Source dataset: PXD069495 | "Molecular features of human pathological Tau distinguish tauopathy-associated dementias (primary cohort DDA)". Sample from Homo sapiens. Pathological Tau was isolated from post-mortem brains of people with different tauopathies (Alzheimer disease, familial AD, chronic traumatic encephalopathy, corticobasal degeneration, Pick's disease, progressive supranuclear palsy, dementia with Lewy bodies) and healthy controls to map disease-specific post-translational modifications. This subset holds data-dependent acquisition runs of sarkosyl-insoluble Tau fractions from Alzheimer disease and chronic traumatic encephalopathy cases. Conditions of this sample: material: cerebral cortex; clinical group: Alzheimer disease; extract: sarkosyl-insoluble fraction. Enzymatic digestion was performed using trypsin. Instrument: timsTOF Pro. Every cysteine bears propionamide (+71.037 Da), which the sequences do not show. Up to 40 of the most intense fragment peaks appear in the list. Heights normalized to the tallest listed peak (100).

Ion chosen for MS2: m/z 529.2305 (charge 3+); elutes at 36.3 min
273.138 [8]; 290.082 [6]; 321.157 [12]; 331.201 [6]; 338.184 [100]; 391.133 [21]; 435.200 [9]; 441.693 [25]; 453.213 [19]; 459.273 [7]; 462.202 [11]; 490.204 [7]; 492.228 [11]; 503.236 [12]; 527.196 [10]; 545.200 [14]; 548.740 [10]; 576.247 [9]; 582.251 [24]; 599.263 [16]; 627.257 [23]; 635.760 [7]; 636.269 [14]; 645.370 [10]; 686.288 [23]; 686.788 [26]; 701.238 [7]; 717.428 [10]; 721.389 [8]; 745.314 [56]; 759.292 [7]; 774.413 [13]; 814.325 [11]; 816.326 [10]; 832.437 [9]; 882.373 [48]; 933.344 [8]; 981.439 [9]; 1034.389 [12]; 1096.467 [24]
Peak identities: 338.184 y2 +YR, 453.213 y3 +N[+0.9840], 582.251 y4 +E, 745.314 y5 +Y, 882.373 y6 +H, 441.693 y6(2+), 981.439 y7 +V, 1096.467 y8 +D, 548.740 y8(2+), 635.760 y9(2+) +C, 686.288 y10(2+) +T, 490.204 b4, 321.157 y2-NH3, 435.200 y3-H2O, 627.257 y9-NH3(2+), 462.202 a4, 290.082 int CD, 545.200 int HYEN[+0.9840], 686.788 y10(2+) M+1
Rank 1: DVTCDVHYEN[+0.9840]YR (prob. 0.99)
Mods: deamidation on N10
Chemical formula: C67H96N18O25S
Theoretical neutral mass: 1584.6515 Da
Precursor error: +11.5 ppm
Intensity explained: 67%
Residues the ladder does not order: D1-V2, Y11-R12